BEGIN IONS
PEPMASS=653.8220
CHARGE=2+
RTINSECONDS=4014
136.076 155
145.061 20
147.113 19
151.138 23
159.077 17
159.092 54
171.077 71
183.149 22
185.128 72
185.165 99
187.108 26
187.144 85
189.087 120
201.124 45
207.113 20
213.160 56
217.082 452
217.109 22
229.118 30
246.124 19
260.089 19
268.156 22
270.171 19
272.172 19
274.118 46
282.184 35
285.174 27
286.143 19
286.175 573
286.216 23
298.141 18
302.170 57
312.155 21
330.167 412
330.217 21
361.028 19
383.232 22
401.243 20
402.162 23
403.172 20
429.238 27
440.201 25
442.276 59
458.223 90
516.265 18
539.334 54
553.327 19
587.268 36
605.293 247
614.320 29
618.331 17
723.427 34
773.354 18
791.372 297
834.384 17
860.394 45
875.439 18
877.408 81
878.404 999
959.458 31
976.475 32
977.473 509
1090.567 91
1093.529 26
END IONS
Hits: {"TDIVSWFGDTR[Label:13C(6)15N(4)]": "confident"}
Modifications: a heavy SILAC label on R11 | Molecular formula: C52[13C]6H85N11[15N]4O19 | Share of listed intensity explained: 78% | Protein: Zinc fingers and homeoboxes protein 1 (ZHX1, Q9UKY1) | Protein positions: 702-712 | Precursor neutral mass: 1305.629 Da | Residues whose order the peaks leave open: T1-D2, G8-D9
Fragment assignments:
immonium W	159.092
y1	185.128
int. IV-CO	185.165
int. VS	187.108
a2	189.087
int. DI-CO	201.124
int. IV	213.160
b2	217.082
int. DI	229.118
int. SW-CO	246.124
int. SW	274.118
y2	286.175
a3	302.170
b3-H2O	312.155
b3	330.167
a4	401.243
b4	429.238
y4	458.223
b5	516.265
y5	605.293
y6	791.372
y7-H2O	860.394
y7	878.404
y8-H2O	959.458
y8	977.473
y9	1090.567

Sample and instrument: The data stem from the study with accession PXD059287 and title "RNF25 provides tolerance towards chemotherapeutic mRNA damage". The sample analysed here came from Homo sapiens. Conditions of this sample: strain: HAP1; material: cells; dose: 5 µM; time: 4 hours; extract: diGly (ubiquitin remnant) peptide enrichment. Digestion protease: trypsin. The fragmentation method was HCD, and the measurements were made on Q Exactive Plus.